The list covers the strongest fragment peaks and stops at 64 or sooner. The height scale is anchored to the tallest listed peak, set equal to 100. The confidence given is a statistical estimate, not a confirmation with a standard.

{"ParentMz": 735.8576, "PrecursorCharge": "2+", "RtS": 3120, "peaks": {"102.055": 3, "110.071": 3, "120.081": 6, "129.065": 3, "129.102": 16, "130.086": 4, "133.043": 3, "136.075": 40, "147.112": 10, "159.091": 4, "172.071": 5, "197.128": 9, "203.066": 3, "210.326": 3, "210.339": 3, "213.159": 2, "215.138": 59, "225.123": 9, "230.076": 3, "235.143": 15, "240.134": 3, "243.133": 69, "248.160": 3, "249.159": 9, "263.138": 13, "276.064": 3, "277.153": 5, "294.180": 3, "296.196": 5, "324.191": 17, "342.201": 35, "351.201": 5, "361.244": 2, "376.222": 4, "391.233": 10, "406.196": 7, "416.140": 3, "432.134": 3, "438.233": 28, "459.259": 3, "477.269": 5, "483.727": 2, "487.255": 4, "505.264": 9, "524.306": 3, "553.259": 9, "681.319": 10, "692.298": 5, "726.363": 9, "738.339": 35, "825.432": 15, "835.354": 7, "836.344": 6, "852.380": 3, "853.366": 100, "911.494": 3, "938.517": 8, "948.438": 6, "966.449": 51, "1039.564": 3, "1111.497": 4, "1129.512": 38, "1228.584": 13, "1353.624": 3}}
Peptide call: SDNDTIVSDYLTK [90%]
Modifications: none
Calculated monoisotopic mass: 1469.6886 Da
Error: +8.2 ppm
Share of listed intensity explained: 15%
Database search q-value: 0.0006
Protein match: unspecific monooxygenase (LOC116296132, A0A6P8I5B5)
Order taken from the database: S1-D2, N3-D4, S8-D9
Fragment ions:
Imm-Y 136.08
y_1-H2O 129.10
y_7 825.43
y_1 147.11
y_6 726.36
y_8 938.52
y_1-NH3 130.09
b_4 432.13
y_4 524.31
y_2 248.16
y_9 1039.56
b_2 203.07
y_3 361.24

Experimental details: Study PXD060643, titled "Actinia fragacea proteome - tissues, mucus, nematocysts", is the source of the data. Organism: Actinia fragacea. The sample: material: nematocysts; extract: SDT buffer protein extract, trypsin digest. The digest was prepared with trypsin. The instrument in this experiment was Q Exactive HF.